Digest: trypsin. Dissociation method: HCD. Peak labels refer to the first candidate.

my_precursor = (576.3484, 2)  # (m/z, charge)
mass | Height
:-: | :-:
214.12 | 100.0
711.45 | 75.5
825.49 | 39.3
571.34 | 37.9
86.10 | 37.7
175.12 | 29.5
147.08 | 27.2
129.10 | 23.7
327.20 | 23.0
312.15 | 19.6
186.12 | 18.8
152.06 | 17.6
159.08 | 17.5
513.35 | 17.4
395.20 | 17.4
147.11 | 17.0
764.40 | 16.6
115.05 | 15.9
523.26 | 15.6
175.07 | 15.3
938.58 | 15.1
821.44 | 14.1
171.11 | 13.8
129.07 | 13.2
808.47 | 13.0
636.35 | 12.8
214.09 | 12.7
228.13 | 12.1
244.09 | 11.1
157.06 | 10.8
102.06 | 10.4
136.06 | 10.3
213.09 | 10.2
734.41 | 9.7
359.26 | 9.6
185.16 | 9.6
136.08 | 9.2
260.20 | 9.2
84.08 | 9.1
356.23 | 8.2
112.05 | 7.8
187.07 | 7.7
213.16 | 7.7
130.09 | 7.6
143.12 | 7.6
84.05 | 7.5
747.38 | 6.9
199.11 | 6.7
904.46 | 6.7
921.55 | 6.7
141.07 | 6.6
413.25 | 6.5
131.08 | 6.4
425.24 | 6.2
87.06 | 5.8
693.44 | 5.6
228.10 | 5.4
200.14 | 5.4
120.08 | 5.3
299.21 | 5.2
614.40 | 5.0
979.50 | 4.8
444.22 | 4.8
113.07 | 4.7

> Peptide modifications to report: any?
Yes: carbamylation on the N-terminus.

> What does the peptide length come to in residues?
It contains 10 residues.

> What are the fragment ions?
175.12 y1+ | 513.35 y4+ | 614.40 y5+ | 711.45 y6+ | 356.23 y6++ | 825.49 y7+ | 413.25 y7++ | 938.58 y8+ | 115.05 b1+ | 214.12 b2+ | 327.20 b3+ | 693.44 y6-H2O+ | 808.47 y7-NH3+ | 921.55 y8-NH3+ | 87.06 a1+ | 186.12 a2+ | 299.21 a3+ | 171.11 int. PT-CO | 185.16 int. VL-CO | 199.11 int. PT | 200.14 int. LN-CO | 213.16 int. VL | 228.13 int. LN | 84.08 imm(K-NH3) | 86.10 imm(L/I)

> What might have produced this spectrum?
[+43.0058]-AVLNPTPIKR
Posterior probability: 99%

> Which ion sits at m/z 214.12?
The peak at m/z 214.12 is b2+: the first 2 residues (AV), charge 1+.

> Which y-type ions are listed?
y1, y4, y5, y6, y7 and y8.

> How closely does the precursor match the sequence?
With a calculated m/z of 576.3484, the error comes to 0.0 ppm.